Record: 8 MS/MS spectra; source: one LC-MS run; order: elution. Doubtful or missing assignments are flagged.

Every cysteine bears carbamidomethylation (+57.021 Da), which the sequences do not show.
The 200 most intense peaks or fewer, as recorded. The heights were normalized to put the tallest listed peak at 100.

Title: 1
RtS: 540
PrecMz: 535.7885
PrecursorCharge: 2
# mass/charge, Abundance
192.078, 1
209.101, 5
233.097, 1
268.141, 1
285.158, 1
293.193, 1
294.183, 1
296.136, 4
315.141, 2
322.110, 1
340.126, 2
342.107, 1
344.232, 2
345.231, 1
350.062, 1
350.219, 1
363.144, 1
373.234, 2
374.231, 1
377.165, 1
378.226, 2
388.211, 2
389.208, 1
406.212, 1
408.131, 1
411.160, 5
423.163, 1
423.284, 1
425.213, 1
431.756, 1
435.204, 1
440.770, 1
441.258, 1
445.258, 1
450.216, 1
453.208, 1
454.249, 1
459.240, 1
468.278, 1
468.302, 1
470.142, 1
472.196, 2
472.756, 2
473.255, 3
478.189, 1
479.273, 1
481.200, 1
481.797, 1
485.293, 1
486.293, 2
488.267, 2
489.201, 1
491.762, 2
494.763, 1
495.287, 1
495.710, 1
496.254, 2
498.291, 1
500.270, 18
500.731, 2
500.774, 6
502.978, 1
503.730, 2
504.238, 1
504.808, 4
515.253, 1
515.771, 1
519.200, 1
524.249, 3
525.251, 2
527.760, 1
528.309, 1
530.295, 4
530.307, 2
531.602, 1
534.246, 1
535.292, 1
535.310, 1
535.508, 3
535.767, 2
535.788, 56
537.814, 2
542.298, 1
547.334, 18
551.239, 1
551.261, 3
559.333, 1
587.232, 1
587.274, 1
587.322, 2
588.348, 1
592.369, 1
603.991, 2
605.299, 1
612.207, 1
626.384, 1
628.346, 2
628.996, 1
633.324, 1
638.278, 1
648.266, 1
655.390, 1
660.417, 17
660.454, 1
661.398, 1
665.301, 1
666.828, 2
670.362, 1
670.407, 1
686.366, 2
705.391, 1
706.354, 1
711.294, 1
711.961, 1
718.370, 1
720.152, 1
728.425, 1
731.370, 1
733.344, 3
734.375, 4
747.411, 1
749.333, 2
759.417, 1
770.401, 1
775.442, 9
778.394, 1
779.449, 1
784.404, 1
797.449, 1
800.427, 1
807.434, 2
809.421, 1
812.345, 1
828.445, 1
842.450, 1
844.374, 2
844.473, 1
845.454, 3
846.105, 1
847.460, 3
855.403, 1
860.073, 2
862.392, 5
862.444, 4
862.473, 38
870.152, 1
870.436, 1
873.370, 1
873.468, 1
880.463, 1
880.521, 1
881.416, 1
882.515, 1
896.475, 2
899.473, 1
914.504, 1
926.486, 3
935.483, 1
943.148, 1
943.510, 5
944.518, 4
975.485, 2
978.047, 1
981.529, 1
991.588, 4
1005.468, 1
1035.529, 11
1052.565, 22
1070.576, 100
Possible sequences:
1. AHSDIPFKR: 99%
Elemental formula: C48H75N15O13 | Precursor mass error: -4.1 ppm | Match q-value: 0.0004 | Source protein: Beta-ketoacyl-[acyl-carrier-protein] synthase III (fabH, B2UPJ0) | Location: 3-11 | Termini: one end was not made by the enzyme
Peak identities:
mz,ion
209.101,b2
268.141,a3
296.136,b3
340.126,internal HSD
411.160,b4
453.208,internal HSDI
491.762,y8-NH3++
500.270,y8++
500.774,y8++ 13C
524.249,b5
525.251,b5 13C
530.307,y4-NH3
535.788,precursor++
547.334,y4
660.417,y5
775.442,y6
844.473,y7-H2O
845.454,y7-NH3
862.473,y7
981.529,y8-H2O
1070.576,precursor

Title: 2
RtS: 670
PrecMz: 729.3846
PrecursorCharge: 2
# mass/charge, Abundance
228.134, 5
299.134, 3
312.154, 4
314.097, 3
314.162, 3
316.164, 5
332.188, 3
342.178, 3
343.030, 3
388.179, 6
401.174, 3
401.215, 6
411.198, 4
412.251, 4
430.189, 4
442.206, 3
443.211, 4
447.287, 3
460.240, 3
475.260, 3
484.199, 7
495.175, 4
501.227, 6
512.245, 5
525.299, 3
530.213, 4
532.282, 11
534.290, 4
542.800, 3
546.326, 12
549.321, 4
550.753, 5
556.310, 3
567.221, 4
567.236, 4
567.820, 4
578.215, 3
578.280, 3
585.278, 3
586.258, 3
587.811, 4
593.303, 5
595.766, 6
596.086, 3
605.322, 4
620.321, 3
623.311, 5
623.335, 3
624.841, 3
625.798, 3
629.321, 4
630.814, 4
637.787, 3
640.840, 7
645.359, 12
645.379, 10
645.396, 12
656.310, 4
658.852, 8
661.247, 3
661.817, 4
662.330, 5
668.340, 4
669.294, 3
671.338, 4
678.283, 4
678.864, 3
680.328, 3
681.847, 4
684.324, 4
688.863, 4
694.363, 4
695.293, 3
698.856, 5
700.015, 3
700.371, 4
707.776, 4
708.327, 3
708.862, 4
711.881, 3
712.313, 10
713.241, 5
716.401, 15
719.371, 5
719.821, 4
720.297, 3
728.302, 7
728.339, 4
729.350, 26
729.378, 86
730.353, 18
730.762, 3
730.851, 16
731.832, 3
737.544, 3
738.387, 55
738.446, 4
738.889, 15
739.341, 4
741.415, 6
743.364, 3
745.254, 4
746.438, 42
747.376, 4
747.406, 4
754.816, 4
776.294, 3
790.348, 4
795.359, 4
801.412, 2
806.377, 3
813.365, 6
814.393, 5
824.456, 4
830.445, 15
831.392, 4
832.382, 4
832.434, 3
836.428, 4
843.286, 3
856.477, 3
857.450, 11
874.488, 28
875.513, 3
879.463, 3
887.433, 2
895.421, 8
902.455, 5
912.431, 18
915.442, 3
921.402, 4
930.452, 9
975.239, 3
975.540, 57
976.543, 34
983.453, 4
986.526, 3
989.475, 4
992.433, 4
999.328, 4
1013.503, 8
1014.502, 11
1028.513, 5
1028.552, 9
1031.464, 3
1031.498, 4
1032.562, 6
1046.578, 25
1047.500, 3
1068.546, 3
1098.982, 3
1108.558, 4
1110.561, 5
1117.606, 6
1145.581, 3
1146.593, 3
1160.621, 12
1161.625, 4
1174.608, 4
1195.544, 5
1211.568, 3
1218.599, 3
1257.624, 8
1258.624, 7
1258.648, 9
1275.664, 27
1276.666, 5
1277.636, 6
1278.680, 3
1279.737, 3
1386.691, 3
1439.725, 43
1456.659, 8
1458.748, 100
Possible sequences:
1. T[Dehydrated]VDNATQTVTIANK: 65%
2. TVD[Dehydrated]NATQTVTIANK: 20%
These differ only in where the modification sits.
Source protein: Uncharacterized protein (Amuc_1099, B2UR40) | Location: 312-325
Peak identities for the first candidate:
mz,ion
332.188,y3
546.326,y5
567.236,b6-NH3
629.321,y12-H2O++
645.396,y6
678.864,y13-H2O++
684.324,a7
695.293,b7-NH3
712.313,b7
729.378,precursor++
746.438,y7
795.359,b8-H2O
813.365,b8
856.477,y8-H2O
874.488,y8
895.421,b9-NH3
912.431,b9
975.540,y9
976.543,y9 13C
1013.503,b10
1028.552,y10-H2O
1046.578,y10
1108.558,b11-H2O
1160.621,y11
1161.625,y11 13C
1257.624,y12-H2O
1258.624,y12-H2O 13C
1258.648,y12-NH3
1275.664,y12
1276.666,y12 13C

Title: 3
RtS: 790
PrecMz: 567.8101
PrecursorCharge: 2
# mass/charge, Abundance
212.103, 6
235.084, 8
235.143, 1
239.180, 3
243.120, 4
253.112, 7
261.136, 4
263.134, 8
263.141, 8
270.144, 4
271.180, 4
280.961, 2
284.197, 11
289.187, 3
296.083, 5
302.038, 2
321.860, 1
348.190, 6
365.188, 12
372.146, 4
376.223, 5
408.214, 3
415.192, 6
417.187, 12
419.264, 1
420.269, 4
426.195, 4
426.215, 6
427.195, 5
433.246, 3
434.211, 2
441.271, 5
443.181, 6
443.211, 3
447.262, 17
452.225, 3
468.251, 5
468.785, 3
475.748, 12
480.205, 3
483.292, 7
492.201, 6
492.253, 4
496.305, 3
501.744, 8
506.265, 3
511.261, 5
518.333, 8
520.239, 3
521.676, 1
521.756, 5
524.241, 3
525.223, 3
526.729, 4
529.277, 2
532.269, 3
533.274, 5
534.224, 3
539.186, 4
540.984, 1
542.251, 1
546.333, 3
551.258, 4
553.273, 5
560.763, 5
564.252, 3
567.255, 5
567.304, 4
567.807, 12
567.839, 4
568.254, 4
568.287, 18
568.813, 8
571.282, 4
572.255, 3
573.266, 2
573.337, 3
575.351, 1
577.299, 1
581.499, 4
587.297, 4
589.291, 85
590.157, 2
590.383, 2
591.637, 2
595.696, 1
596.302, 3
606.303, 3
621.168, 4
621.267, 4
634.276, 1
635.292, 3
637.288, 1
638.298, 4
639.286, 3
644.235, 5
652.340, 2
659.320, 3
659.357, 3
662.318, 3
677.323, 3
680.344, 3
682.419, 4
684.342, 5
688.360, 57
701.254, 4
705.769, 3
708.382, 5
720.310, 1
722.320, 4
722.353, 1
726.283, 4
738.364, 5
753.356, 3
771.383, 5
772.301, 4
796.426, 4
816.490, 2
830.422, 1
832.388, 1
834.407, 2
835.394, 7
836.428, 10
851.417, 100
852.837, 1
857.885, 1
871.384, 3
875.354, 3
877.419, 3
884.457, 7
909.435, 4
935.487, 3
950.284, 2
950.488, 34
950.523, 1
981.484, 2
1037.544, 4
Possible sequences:
1. ALVYVGQDAAK: 99%
Elemental formula: C51H83N13O16 | Precursor mass error: -2.1 ppm | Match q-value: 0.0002 | Source protein: Transcriptional regulator, DeoR family (Amuc_0468, B2UNT6) | Location: 145-155 | Termini: one end was not made by the enzyme
Peak identities:
mz,ion
284.197,b3
289.187,y3
376.223,internal LVY
419.264,a4
426.215,y8++
447.262,b4
475.748,y9++
518.333,a5
532.269,y5
546.333,b5
567.807,precursor++
571.282,y6-H2O
589.291,y6
688.360,y7
834.407,y8-NH3
851.417,y8
950.488,y9

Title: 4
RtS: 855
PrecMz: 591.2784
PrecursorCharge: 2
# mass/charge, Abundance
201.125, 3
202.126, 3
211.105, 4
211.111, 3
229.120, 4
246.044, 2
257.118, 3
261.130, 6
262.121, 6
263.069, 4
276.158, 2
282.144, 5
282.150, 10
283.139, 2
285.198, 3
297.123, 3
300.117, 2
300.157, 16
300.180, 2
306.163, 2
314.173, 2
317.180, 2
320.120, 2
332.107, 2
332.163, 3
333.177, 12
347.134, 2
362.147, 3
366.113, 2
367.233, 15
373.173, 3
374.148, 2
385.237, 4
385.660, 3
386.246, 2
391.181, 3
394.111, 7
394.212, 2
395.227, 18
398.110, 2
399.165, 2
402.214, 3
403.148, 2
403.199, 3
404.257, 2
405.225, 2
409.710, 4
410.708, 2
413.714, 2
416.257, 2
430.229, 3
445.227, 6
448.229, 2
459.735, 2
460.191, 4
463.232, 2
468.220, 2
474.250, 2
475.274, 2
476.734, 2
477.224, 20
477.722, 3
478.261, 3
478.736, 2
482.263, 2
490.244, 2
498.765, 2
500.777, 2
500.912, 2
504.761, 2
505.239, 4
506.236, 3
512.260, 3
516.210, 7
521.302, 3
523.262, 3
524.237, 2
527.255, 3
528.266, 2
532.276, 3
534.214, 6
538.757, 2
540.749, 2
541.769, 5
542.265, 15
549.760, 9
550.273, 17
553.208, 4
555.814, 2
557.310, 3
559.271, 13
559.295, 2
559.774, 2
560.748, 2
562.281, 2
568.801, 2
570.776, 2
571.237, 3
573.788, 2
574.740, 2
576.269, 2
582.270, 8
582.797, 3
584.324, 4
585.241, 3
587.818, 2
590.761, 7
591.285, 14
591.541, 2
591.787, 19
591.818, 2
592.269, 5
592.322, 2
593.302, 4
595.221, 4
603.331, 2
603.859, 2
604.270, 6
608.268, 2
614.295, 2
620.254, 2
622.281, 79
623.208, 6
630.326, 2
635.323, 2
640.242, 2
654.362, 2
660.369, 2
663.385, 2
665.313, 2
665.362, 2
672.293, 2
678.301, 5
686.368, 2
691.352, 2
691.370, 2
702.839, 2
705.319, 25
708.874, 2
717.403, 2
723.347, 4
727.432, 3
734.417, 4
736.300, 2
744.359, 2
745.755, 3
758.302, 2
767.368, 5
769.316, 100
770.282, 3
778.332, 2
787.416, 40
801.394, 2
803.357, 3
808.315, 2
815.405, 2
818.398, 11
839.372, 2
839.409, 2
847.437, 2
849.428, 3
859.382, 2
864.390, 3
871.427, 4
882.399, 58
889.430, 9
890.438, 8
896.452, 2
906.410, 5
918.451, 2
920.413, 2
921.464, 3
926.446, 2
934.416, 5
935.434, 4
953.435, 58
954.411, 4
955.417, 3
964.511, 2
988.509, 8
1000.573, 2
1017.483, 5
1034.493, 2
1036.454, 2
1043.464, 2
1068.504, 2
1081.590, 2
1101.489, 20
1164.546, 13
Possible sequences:
1. EVALM[Oxidation]AW[Dioxidation]GEK: 90%
Elemental formula: C51H80N12O18S | Precursor mass error: -1.0 ppm | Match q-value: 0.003 | Source protein: Glucosamine-6-phosphate deaminase (nagB, B2UN29) | Location: 254-263
Peak identities:
mz,ion
201.125,a2
211.105,b2-H2O
229.120,b2
276.158,y2
282.144,b3-H2O
300.157,b3
332.163,internal ALM[Oxidation]
333.177,y3
347.134,internal AW[Dioxidation]G
395.227,b4-H2O
403.199,internal ALM[Oxidation]A
445.227,y8-CH4SO++
468.220,y8-H2O++
477.224,y8++
477.722,y8++ 13C
534.214,y4-NH3
542.265,b5-H2O
582.270,precursor-H2O++
604.270,y5-H2O
622.281,y5
705.319,y6-CH4SO
769.316,y6
864.390,y7-H2O
882.399,y7
906.410,b8
935.434,y8-H2O
953.435,y8
988.509,y9-CH4SO
1034.493,y9-H2O

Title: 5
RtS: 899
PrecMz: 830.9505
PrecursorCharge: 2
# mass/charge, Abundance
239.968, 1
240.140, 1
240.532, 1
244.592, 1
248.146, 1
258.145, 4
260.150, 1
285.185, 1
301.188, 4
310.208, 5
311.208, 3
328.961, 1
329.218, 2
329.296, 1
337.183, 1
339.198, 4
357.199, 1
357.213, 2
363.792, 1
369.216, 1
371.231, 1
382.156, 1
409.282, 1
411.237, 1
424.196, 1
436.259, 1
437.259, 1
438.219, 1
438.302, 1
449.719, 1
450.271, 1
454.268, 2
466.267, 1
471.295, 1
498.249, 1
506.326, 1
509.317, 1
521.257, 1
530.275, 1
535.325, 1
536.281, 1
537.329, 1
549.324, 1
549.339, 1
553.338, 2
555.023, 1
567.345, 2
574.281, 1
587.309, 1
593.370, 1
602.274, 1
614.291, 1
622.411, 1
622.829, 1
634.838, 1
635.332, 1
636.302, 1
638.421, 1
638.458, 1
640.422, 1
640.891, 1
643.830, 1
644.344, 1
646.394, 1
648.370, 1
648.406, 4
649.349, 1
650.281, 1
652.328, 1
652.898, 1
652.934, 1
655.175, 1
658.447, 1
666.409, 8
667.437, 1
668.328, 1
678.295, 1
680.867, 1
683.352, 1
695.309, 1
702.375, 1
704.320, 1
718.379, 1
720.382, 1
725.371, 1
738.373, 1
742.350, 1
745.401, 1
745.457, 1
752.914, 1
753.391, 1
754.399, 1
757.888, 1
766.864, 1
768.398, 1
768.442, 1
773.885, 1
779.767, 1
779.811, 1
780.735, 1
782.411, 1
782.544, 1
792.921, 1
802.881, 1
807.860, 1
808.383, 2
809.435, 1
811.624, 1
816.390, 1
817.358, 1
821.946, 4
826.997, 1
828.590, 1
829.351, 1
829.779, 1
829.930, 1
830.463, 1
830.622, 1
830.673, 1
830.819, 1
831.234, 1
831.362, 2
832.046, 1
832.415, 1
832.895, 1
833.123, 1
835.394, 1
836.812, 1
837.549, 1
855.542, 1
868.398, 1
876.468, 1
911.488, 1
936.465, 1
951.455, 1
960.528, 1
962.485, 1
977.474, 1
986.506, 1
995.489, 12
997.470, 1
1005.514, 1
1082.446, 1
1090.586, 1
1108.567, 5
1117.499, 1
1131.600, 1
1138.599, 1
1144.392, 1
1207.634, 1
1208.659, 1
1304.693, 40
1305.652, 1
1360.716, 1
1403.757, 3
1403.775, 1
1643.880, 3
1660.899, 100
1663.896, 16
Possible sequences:
1. VGTVPVLPSSHGTQPGK: 90%
Elemental formula: C73H121N21O23 | Precursor mass error: -4.8 ppm | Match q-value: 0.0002 | Source protein: DUF4398 domain-containing protein (Amuc_1904, B2UNK2) | Location: 131-147 | Termini: one end was not made by the enzyme
Peak identities:
mz,ion
258.145,b3
301.188,y3
329.218,a4
339.198,b4-H2O
357.213,b4
409.282,internal VPVL
411.237,y4-H2O
424.196,internal HGTQ
436.259,b5-H2O
449.719,y9++
454.268,b5
498.249,y10++
535.325,b6-H2O
553.338,b6
587.309,y6
638.421,a7
644.344,y13-NH3++
648.406,b7-H2O
666.409,b7
680.867,b14++
702.375,y14++
720.382,b15-H2O++
745.457,b8-H2O
752.914,y15++
757.888,b16++
821.946,precursor-H2O++
977.474,y10-H2O
995.489,y10
1108.567,y11
1131.600,b12
1207.634,y12
1304.693,y13
1360.716,b14
1403.757,y14
1660.899,precursor

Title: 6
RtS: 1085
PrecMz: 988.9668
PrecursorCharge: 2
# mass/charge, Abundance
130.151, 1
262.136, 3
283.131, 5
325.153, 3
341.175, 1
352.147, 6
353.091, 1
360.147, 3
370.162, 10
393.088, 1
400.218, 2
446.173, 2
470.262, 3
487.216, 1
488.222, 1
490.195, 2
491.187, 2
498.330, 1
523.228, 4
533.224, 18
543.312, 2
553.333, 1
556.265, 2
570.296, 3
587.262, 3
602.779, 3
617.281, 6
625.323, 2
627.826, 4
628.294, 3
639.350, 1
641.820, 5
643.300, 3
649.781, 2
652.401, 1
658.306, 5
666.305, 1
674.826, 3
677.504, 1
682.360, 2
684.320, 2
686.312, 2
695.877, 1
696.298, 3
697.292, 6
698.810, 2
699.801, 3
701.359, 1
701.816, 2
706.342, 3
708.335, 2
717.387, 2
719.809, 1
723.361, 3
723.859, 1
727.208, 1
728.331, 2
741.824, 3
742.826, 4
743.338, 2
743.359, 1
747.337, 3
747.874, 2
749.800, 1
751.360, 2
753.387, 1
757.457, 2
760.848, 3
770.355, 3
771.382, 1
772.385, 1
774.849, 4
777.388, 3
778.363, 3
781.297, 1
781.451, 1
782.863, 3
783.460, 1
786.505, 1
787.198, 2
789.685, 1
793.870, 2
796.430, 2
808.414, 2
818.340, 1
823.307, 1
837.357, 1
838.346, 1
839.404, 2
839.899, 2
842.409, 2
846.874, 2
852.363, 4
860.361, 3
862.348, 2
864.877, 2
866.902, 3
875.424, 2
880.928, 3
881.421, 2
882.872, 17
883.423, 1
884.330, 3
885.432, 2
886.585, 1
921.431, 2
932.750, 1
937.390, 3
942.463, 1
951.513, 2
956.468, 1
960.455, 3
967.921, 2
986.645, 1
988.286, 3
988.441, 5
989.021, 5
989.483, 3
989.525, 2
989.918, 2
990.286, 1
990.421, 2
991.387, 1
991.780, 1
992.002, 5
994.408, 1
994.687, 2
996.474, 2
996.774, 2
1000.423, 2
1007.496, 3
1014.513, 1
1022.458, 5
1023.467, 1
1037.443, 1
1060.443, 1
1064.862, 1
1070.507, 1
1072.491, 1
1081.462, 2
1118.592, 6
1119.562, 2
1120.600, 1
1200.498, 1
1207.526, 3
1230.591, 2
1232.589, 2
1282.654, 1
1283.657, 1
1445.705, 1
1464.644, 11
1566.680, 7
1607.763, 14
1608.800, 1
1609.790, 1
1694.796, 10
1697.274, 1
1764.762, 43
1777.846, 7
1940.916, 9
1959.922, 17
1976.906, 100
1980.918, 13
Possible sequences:
1. IVPVSGVEHAEYYYSTY: 50%
Peak identities:
mz,ion
283.131,y2
352.147,y3-H2O
370.162,y3
490.195,internal YYY
533.224,y4
553.333,b6
652.401,b7
696.298,y5
781.451,b8
1118.592,b11
1607.763,b14
1694.796,b15
1764.762,y15
1777.846,b16-H2O

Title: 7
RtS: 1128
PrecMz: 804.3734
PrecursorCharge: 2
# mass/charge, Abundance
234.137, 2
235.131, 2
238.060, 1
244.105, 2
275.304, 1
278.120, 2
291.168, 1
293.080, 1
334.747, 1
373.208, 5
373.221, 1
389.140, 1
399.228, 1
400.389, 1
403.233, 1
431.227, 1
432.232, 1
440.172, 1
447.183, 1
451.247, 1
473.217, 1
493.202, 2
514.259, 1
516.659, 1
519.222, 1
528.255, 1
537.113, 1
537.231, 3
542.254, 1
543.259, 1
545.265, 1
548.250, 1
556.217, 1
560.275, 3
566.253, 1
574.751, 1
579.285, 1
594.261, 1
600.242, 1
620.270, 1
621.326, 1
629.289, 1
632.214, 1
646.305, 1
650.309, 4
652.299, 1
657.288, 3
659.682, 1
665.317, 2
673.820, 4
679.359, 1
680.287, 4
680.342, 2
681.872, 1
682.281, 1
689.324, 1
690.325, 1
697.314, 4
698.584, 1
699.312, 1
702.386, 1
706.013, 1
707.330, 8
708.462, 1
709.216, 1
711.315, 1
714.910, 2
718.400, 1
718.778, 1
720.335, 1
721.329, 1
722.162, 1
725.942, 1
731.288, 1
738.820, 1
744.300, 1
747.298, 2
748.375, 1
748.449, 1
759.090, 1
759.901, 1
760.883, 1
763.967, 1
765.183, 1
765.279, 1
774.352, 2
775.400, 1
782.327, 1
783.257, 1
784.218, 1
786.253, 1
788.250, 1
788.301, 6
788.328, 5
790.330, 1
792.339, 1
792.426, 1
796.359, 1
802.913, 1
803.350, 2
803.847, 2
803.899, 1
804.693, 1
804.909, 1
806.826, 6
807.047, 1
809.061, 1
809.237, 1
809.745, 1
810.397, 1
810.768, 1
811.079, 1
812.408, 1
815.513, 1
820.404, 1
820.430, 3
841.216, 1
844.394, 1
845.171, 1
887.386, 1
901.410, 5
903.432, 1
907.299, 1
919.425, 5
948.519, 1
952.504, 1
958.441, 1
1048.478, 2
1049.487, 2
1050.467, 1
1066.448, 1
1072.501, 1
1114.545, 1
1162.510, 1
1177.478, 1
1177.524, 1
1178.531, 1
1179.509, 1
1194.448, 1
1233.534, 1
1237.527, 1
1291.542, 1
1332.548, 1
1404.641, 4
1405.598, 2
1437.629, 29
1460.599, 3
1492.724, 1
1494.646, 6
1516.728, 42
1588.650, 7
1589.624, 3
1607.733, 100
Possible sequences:
1. LGPYEFICT[Dehydrated]GDPEK: 55%
2. LGPYEFICTGD[Dehydrated]PEK: 30%
These differ only in where the modification sits.
Source protein: Glutamate decarboxylase (Amuc_0372, B2UN99) | Location: 358-371
Peak identities for the first candidate:
mz,ion
373.208,y3
403.233,a4
431.227,b4
537.231,internal PYEF
542.254,b5-H2O
543.259,b5-H2O 13C
545.265,y5
560.275,b5
689.324,b6-H2O
707.330,b6
738.820,y13-H2O++
788.328,y7
792.426,a7
820.430,b7
901.410,y8
1048.478,y9
1049.487,y9 13C
1177.524,y10
1178.531,y10 13C
1437.629,y12
1494.646,y13
1607.733,precursor

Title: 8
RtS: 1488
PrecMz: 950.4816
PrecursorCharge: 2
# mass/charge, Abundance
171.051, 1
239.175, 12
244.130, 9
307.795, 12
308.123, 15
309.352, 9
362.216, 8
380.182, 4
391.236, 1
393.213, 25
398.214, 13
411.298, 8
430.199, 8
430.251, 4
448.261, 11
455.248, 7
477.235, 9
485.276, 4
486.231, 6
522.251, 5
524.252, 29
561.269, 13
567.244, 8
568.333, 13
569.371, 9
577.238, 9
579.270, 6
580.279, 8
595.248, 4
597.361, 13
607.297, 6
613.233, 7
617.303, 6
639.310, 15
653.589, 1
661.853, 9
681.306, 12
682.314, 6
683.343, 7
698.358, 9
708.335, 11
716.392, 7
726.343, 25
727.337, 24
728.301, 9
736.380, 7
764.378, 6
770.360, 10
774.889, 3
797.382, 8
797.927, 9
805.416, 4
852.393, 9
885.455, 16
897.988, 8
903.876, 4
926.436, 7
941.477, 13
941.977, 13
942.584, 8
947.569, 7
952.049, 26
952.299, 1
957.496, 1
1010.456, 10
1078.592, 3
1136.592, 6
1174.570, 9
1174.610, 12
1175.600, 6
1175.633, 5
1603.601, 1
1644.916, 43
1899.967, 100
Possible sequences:
1. SYGITGFPTLVFADAQGR: 70%
Peak identities:
mz,ion
308.123,b3
522.251,b5
561.269,b6-H2O
579.270,b6
617.303,y6
708.335,b7-H2O
726.343,b7
764.378,y7
941.477,precursor-H2O++
941.977,precursor-H2O++ 13C
1136.592,b11
1174.610,y11

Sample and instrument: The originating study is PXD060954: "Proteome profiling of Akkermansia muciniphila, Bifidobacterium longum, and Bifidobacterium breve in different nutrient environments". The origin of the sample is Akkermansia muciniphila ATCC BAA-835. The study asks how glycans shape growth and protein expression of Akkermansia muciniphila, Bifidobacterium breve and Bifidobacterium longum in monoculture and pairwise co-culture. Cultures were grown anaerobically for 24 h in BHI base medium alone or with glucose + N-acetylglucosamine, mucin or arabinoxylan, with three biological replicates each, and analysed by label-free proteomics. Cell pellets lysed in 8 M urea, reduced, FASP alkylation and trypsin digestion, C18 ZipTip desalting; nanoElute C18 (25 cm Aurora) separation on a timsTOF Pro in positive DDA-PASEF mode; spectral counting (NSAF) quantification. The sample: strain: ATCC BAA-835; treatment: monoculture; medium: BHI base medium; material: cell pellet; time: 24 h. Protease used: trypsin. Which instrument? timsTOF Pro.